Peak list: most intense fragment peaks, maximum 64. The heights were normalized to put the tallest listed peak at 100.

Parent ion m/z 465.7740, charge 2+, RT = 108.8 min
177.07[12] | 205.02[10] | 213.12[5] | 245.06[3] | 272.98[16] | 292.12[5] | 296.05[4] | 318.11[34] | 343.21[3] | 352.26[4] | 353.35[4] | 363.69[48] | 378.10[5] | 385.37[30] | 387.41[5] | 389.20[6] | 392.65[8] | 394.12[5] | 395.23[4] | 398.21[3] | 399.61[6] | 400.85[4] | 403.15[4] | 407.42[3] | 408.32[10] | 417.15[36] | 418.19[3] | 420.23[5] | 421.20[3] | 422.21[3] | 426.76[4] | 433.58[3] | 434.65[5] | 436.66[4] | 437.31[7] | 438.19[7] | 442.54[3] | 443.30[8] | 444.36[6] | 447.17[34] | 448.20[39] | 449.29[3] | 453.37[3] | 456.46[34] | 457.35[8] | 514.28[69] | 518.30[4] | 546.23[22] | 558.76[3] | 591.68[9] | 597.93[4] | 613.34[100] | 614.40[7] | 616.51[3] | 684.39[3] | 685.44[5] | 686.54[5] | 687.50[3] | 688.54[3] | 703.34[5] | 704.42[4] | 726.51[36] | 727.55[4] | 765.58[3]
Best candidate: GFIVEPIR
Conf.: 0.99
Modifications: none
Formula: C44H71N11O11
Theoretical neutral mass: 929.5335 Da
Mass error: -0.0 ppm
Matched intensity: 60%
Cleavages seen: 4 of 7
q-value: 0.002
Observed mass: 929.533 Da
Residues whose order the peaks leave open: G1-F2, P6-R8
Matched peaks: 177.07: a2, 205.02: b2, 318.11: b3, 363.69: y6^2, 385.37: y3, 417.15: b4, 418.19: b4 13C, 456.46: p-18^2, 514.28: y4, 518.30: a5, 546.23: b5, 613.34: y5, 614.40: y5 13C, 726.51: y6, 727.55: y6 13C

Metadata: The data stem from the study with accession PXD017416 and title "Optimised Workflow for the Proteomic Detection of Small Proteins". Sample details: organism: Bacillus subtilis; strain: 168 trp+; material: cells; extract: Arg-C digest; method: LTQ Orbitrap Elite, CID. Ion dissociation was performed by CID. Low-resolution MS/MS; allow 0.5 m/z on fragment masses.